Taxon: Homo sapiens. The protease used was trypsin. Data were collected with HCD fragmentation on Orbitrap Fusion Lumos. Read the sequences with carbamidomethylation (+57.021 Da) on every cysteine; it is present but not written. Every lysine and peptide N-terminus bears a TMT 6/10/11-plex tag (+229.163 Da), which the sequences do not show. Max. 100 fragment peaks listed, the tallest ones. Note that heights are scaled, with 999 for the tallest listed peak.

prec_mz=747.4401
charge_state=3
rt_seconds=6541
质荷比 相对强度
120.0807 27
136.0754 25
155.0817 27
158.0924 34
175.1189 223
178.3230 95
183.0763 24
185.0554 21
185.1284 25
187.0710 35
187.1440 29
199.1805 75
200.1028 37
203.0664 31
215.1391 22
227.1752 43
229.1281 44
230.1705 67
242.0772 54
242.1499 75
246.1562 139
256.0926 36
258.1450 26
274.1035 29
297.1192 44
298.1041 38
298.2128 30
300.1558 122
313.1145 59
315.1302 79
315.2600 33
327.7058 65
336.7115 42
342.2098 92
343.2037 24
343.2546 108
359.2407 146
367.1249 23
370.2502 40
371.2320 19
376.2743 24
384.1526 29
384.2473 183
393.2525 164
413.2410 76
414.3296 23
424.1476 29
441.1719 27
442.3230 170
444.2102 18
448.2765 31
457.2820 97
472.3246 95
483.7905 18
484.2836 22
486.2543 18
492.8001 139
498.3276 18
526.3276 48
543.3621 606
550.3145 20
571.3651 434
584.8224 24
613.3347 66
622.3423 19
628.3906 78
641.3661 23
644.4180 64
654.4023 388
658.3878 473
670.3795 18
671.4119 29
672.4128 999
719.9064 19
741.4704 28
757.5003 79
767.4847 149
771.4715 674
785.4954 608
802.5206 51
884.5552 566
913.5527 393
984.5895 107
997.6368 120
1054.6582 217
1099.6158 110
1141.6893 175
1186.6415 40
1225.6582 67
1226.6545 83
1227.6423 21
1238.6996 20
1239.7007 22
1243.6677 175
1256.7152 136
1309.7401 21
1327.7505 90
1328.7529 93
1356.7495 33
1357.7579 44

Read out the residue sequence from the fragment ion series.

Precursor at m/z 747.4401 and 3+, hence neutral mass 2239.298 Da.

y series, read from the C-terminus, starting from water plus a proton (19.018):
y1 175.1189: +156.1011 = R
y2 246.1562: +71.0373 = A
y3 359.2407: +113.0845 = L/I
y4 472.3246: +113.0839 = L/I
y5 543.3621: +71.0375 = A
y6 658.3878: +115.0257 = D
y7 771.4715: +113.0837 = L/I
y8 884.5552: +113.0837 = L/I
y9 997.6368: +113.0816 = L/I
y10 1054.6582: +57.0214 = G
y11 1141.6893: +87.0311 = S
y12 1256.7152: +115.0259 = D
y13 1327.7505: +71.0353 = A
Remainder from the last y ion to MH+: 912.56 = a gap, not read here

b series (read from the N-terminus; start 1.007, a proton):
b1 343.2546: +342.2473 = L/I with the terminal +229.16
b2 442.3230: +99.0684 = V
b3 571.3651: +129.0421 = E
b4 672.4128: +101.0477 = T
b5 785.4954: +113.0826 = L/I
b6 913.5527: +128.0573 = Q
b7 984.5895: +71.0368 = A
b8 1099.6158: +115.0263 = D
b9 1186.6415: +87.0257 = S
b10 1243.6677: +57.0262 = G
b11 1356.7495: +113.0818 = L/I

The matched sequence, LVETLQADSGLLLDALLAR, has a theoretical mass of 2239.299 Da. The ladders do not distinguish L from I.

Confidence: 0.99
Identified fragments: {"158.0924": "y1-17", "175.1189": "y1", "185.0554": "internal DS-18", "185.1284": "internal AL", "187.0710": "internal AD", "187.1440": "internal TL-28", "199.1805": "internal LL-28", "200.1028": "internal QA", "203.0664": "internal DS", "215.1391": "internal TL", "227.1752": "internal LL", "229.1281": "y2-17", "230.1705": "whole tag", "242.1499": "internal LQ", "246.1562": "y2", "256.0926": "internal ADS-18", "258.1450": "internal SGL", "274.1035": "internal ADS", "298.2128": "internal ALL", "300.1558": "internal LDA", "315.1302": "internal QAD", "315.2600": "a1", "342.2098": "y3-17", "343.2546": "b1", "359.2407": "y3", "413.2410": "internal LLDA", "414.3296": "a2", "442.3230": "b2", "472.3246": "y4", "526.3276": "y5-17", "543.3621": "y5", "571.3651": "b3", "641.3661": "y6-17", "644.4180": "a4", "654.4023": "b4-18", "658.3878": "y6", "672.4128": "b4", "719.9064": "y14-17^2+", "757.5003": "a5", "767.4847": "b5-18", "771.4715": "y7", "785.4954": "b5", "884.5552": "y8", "913.5527": "b6", "984.5895": "b7", "997.6368": "y9", "1054.6582": "y10", "1099.6158": "b8", "1141.6893": "y11", "1186.6415": "b9", "1225.6582": "b10-18", "1226.6545": "b10-17", "1238.6996": "y12-18", "1239.7007": "y12-17", "1243.6677": "b10", "1256.7152": "y12", "1309.7401": "y13-18", "1327.7505": "y13", "1328.7529": "a11", "1356.7495": "b11", "1357.7579": "b11 isotope"}